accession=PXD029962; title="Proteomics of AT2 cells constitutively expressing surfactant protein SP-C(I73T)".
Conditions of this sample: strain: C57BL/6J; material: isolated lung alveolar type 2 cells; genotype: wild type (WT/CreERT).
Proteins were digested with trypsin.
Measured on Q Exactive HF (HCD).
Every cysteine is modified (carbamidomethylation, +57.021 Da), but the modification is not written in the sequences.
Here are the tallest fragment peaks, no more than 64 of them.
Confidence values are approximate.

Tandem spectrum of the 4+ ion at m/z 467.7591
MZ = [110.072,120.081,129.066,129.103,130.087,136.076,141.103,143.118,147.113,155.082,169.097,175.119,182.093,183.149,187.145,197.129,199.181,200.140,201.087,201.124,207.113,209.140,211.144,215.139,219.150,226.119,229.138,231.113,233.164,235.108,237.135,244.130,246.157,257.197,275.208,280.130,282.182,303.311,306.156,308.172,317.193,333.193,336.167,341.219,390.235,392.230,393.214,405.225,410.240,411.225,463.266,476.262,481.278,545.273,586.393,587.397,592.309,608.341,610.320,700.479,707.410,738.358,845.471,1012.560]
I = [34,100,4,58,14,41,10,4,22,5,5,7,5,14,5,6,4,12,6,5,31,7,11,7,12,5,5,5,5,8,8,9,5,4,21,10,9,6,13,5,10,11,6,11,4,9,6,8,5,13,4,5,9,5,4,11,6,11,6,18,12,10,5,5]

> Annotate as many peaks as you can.
ion	m/z
y(1) +K	147.113
y(2) +K	275.208
y(3) +D	390.235
y(5) +AF	608.341
y(6) +V	707.410
y(9) +PAH	1012.560
b(4)	410.240
b(5) +A	481.278
b(6) +E	610.320
y(1)-H2O	129.103
y(1)-NH3	130.087
y(2)-H2O	257.197
b(2)-H2O	182.093
b(3)-NH3	280.130
b(4)-H2O	392.230
b(4)-NH3	393.214
b(5)-H2O	463.266
b(6)-H2O	592.309
internal APL	282.182
internal PAH	306.156
internal AHV	308.172
internal VPAH	405.225
internal PLAE	411.225
internal PAHVA	476.262
H immonium	110.072
F immonium	120.081

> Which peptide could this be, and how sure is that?
QAPLAEFVPAHVAFDKK (prob. 99%)

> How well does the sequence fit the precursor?
Compared with the calculated m/z (467.7571), the error amounts to +4.3 ppm.

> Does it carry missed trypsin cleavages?
Missed after K16; count 1.